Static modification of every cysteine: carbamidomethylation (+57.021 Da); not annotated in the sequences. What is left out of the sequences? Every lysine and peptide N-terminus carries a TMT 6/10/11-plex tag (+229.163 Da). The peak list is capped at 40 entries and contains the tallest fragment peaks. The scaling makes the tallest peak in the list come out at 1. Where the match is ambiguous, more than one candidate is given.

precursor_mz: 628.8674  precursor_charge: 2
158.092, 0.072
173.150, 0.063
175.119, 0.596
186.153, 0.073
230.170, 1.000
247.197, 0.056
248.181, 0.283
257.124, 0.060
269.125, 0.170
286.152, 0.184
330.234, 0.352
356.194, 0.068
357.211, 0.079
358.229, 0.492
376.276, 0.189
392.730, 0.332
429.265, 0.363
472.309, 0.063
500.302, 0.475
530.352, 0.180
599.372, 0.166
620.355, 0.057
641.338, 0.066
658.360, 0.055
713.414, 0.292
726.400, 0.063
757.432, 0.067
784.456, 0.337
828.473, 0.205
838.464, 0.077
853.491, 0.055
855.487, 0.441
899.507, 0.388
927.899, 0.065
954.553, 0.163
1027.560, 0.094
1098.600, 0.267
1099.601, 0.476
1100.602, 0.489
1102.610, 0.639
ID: QAAVNAAVQR
Match confidence: 99%
Modified residues: only the fixed ones; Formula: C50[13C]4H94N17[15N]O16; Monoisotopic mass: 1255.7200 Da; Precursor error: +0.2 ppm; Intensity explained: 63%; Protein's organism: Homo sapiens; Residues whose order the peaks leave open: none
Identified fragments:
| m/z | ion |
|---|---|
| 230.170 | cleaved tag |
| 175.119 | y1 |
| 358.229 | b1 |
| 500.302 | b3 |
| 855.487 | b7 |
| 899.507 | y9 |
| 429.265 | b2 |
| 330.234 | a1 |
| 784.456 | b6 |
| 713.414 | b5 |
| 828.473 | y8 |
| 286.152 | y2-NH3 |
| 599.372 | b4 |
| 954.553 | b8 |
| 838.464 | b7-NH3 |
| 158.092 | y1-NH3 |
| 356.194 | int. AAVN |
| 757.432 | y7 |
| 641.338 | y6-NH3 |
| 472.309 | a3 |
| 257.124 | int. NAA |
| 620.355 | precursor-NH3(2+) |
| 658.360 | y6 |

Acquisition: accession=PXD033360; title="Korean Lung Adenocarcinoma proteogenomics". The sample comes from Homo sapiens. Proteins were subjected to digestion with trypsin. Which instrument and fragmentation? Q Exactive and HCD.